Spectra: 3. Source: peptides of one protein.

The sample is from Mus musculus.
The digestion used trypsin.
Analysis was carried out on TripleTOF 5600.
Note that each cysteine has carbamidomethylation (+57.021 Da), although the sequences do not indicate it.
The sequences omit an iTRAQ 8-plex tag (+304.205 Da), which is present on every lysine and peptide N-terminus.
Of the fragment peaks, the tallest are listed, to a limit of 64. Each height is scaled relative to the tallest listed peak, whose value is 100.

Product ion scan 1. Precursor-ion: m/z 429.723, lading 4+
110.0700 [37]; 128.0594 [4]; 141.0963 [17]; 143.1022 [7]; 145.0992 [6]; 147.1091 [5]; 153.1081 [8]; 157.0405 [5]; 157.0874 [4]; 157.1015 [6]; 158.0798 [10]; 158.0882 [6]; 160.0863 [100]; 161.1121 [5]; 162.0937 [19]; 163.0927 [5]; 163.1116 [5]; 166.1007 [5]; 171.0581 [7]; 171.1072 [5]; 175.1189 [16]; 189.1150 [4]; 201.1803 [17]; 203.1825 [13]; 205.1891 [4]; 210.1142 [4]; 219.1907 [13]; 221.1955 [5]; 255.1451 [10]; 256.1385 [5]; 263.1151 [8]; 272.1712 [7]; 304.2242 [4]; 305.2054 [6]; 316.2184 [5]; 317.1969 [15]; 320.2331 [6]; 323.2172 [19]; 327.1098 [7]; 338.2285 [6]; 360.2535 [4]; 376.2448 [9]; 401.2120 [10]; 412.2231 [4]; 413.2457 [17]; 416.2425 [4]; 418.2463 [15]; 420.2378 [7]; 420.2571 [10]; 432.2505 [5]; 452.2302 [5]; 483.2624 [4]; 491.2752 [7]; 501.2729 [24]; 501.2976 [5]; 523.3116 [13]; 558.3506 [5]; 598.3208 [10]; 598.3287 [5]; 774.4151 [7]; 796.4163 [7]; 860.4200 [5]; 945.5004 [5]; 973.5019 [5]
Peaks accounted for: 175.1189 y1+, 401.2120 y3+, 376.2448 b1+, 523.3116 b2+, 774.4151 b4+, 452.2302 b5++, 158.0882 y1-NH3+, 110.0700 imm(H)
First choice: AFHNEAQVNPER
P(correct): 99%

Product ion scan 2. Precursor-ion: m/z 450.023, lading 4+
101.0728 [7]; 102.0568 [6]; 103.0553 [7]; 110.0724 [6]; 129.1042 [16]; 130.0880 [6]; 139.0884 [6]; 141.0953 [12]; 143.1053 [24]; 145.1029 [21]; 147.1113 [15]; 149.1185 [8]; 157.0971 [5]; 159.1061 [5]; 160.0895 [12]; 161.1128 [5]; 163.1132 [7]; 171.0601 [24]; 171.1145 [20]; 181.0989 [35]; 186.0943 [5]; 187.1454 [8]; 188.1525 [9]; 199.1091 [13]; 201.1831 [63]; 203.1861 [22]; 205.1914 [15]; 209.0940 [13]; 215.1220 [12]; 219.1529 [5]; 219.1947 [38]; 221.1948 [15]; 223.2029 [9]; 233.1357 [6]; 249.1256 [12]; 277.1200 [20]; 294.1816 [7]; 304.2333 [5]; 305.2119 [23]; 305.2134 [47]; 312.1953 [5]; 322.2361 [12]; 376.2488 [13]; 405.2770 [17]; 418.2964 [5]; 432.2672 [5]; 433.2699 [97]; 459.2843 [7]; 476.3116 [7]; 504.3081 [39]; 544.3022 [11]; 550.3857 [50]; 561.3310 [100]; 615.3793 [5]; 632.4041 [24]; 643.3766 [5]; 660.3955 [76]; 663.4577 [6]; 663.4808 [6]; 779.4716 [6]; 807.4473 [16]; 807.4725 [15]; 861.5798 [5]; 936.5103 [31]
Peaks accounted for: 550.3857 y2+, 663.4808 y3+, 861.5798 y5+, 433.2699 b1+, 504.3081 b2+, 561.3310 b3+, 660.3955 b4+, 807.4725 b5+, 936.5103 b6+, 544.3022 b3-NH3+, 643.3766 b4-NH3+, 405.2770 a1+, 476.3116 a2+, 632.4041 a4+, 779.4716 a5+, 305.2134 intact tag
First choice: QAGVFEPTIVK
P(correct): 99%

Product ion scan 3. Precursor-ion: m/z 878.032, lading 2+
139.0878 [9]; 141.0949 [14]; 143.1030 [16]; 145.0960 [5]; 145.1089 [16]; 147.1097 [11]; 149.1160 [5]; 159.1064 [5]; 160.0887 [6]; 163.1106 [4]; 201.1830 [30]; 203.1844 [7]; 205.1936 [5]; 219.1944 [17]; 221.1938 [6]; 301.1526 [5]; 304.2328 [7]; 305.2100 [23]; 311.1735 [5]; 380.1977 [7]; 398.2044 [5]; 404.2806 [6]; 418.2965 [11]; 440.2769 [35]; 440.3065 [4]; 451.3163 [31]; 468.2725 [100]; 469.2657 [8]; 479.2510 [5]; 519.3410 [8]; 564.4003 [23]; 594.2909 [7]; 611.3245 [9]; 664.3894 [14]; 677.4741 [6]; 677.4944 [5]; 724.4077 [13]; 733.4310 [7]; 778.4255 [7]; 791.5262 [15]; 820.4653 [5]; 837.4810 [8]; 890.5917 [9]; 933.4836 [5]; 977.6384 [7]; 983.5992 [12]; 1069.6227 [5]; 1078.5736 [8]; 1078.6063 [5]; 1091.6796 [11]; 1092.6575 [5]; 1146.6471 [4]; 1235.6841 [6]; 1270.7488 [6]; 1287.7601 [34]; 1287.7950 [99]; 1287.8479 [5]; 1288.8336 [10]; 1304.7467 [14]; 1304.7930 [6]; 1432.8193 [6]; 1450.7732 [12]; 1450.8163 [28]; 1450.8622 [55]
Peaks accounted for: 451.3163 y1+, 564.4003 y2+, 677.4944 y3+, 791.5262 y4+, 890.5917 y5+, 977.6384 y6+, 1091.6796 y7+, 1287.7950 y9+, 468.2725 b1+, 664.3894 b3+, 778.4255 b4+, 1078.5736 b7+, 1304.7467 b9+, 1270.7488 y9-NH3+, 440.2769 a1+, 398.2044 PVNS internal, 305.2100 intact tag
First choice: YPVNSVNILK
P(correct): 99%

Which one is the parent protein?
T-complex protein 1 subunit alpha (Tcp1, P11983).

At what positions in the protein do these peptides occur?
YPVNSVNILK (190-199), AFHNEAQVNPER (469-480), QAGVFEPTIVK (500-510).

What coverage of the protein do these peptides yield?
That is 33 of 556 residues, so 6%.